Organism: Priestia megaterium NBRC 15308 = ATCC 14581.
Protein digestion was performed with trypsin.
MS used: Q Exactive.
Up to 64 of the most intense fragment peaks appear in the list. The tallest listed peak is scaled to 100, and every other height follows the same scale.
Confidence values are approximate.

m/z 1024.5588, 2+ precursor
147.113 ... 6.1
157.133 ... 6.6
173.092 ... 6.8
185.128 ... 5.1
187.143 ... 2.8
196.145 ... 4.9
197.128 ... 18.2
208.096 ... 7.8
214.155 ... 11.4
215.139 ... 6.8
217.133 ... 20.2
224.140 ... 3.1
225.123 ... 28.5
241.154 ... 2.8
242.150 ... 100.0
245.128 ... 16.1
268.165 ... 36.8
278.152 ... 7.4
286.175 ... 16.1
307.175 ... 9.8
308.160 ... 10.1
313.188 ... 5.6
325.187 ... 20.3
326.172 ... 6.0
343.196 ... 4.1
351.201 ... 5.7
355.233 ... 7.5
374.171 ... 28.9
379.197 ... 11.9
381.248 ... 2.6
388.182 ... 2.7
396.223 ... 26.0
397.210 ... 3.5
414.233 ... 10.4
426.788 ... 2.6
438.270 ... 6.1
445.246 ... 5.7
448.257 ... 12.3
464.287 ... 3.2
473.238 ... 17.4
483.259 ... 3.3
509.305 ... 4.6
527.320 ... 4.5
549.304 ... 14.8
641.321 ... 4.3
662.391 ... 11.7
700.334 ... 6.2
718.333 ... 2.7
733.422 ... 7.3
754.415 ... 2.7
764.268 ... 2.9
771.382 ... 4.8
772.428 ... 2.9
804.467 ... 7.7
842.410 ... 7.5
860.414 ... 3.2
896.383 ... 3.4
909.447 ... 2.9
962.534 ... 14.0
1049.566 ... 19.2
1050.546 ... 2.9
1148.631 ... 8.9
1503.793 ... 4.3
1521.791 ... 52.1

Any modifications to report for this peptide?
No modification to report.

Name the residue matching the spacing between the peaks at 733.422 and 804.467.
It works out to 71.045, which fits alanine (A) (residue mass 71.037).

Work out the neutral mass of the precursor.
It comes to 2047.103 Da, via (m/z − 1.00728) × 2.

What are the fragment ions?
147.113  y1
278.152  y2
448.257  y4
549.304  y5
662.391  y6
733.422  y7
804.467  y8
962.534  y10
1049.566  y11
1148.631  y12
1521.791  y15
242.150  b2
355.233  b3
527.320  b5
1503.793  y15-H2O
224.140  b2-H2O
225.123  b2-NH3
438.270  b4-H2O
509.305  b5-H2O
754.415  b7-NH3
214.155  a2
157.133  internal AL-CO
173.092  internal TA
185.128  internal AL
187.143  internal IT-CO
197.128  internal IT-H2O
215.139  internal IT
217.133  internal PF-CO
245.128  internal PF
268.165  internal ITA-H2O
286.175  internal ITA
325.187  internal QIT-H2O
343.196  internal QIT
374.171  internal PFE
414.233  internal QITA
473.238  internal PFEV

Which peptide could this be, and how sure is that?
IQITAPFEVSGTAALTGIMK (prob. 99%)